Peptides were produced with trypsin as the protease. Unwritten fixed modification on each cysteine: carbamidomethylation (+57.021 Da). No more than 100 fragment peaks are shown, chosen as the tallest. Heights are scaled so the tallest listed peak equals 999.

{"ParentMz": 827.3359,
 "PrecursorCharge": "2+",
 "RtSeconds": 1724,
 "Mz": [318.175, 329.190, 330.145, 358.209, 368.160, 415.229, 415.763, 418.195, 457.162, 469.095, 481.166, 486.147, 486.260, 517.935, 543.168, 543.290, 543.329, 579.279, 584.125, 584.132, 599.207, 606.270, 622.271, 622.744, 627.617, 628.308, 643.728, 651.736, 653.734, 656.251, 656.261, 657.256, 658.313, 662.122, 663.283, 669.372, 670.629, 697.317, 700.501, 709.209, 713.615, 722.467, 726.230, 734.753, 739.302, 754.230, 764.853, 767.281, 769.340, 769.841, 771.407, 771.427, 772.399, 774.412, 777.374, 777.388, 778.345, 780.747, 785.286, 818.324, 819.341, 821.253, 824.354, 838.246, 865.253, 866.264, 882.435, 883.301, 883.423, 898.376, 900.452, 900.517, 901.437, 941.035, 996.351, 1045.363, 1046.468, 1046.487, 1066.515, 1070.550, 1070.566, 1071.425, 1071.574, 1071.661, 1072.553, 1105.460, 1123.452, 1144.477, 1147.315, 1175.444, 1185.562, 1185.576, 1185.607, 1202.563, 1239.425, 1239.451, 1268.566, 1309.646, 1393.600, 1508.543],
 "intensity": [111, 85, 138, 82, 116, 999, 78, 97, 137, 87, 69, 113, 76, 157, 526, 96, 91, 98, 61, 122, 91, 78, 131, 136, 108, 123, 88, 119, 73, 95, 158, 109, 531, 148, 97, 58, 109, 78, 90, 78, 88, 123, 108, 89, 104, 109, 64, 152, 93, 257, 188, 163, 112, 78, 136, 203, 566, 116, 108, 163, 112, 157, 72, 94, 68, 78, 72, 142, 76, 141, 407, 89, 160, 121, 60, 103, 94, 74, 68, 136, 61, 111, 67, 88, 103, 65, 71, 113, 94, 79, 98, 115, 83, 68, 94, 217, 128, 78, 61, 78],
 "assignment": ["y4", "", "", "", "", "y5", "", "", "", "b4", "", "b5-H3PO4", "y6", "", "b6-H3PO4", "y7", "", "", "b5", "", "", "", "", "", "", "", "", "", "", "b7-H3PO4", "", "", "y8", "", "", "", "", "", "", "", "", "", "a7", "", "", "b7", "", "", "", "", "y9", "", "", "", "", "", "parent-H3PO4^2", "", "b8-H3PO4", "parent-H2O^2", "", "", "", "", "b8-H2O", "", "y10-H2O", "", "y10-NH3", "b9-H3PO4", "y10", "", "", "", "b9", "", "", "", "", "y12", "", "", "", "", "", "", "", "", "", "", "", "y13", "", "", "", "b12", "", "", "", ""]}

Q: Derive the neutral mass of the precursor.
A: 1652.657 Da [(m/z − 1.00728) × 2].

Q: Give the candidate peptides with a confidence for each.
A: S[Phospho]GDEDGLELDGAPGGGK [0.99]